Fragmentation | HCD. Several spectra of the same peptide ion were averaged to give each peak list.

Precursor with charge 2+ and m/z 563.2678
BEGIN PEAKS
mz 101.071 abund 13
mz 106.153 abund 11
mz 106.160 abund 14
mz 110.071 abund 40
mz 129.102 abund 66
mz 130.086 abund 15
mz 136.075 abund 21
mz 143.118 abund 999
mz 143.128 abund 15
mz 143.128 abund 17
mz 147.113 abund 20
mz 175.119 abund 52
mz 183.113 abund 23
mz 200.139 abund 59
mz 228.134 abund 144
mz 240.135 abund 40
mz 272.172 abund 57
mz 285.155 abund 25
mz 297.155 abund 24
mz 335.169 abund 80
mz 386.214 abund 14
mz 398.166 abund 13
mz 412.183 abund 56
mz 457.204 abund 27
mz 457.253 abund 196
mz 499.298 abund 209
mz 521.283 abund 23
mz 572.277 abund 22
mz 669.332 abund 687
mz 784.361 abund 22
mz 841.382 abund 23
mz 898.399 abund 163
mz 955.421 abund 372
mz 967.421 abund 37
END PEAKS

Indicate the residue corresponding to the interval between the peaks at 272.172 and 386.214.
The gap amounts to 114.042; the matching residue is asparagine (N) at residue mass 114.043.

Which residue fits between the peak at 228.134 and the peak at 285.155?
The gap equals 57.021 and corresponds to glycine (G), which has a residue mass of 57.021.

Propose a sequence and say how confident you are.
[Carbamidomethyl]-LGGGDPDANPR
Estimated confidence: near certain

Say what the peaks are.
{"143.118": "a1", "669.332": "y6", "955.421": "y10", "457.253": "y4", "898.399": "y9", "228.134": "b2", "335.169": "y6 2+", "200.139": "a2", "272.172": "y2", "175.119": "y1", "457.204": "b5", "285.155": "b3", "841.382": "y8", "784.361": "y7", "572.277": "y5", "386.214": "y3", "398.166": "PDAN internal"}